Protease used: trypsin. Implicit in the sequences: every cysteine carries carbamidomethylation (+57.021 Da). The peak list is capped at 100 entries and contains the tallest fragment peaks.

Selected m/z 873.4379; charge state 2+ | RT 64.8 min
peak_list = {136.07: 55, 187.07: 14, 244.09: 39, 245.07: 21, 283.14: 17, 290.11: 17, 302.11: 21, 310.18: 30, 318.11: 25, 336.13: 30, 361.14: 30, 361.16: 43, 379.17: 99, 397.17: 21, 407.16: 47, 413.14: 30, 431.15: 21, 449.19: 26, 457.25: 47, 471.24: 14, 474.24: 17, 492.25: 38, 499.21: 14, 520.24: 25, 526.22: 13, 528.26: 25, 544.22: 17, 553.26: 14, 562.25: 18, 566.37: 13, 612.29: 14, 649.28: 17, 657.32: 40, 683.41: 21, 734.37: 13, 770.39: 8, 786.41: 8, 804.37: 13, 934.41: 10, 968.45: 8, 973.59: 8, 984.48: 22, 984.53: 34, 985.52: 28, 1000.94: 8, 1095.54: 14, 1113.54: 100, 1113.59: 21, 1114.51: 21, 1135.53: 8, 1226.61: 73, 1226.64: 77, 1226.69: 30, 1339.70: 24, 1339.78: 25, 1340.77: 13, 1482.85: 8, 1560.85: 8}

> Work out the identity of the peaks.
310.18 [y2], 457.25 [y3], 683.41 [y5], 1113.54 [y9], 1226.64 [y10], 1339.70 [y11], 187.07 [b2], 244.09 [b3], 407.16 [b4], 520.24 [b5], 934.41 [b9], 1095.54 [y9-18], 379.17 [a4], 471.24 [internal-DELL], 136.07 [imm Y]

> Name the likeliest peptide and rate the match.
ADGYIIEGDELLFYK - 99%

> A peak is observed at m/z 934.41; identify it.
The signal at m/z 934.41 is annotated b9: the first 9 residues (ADGYIIEGD), charge 1+.

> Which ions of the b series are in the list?
b2, b3, b4, b5 and b9.

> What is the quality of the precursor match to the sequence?
Calculation gives m/z 873.4353, hence an error of +3.0 ppm.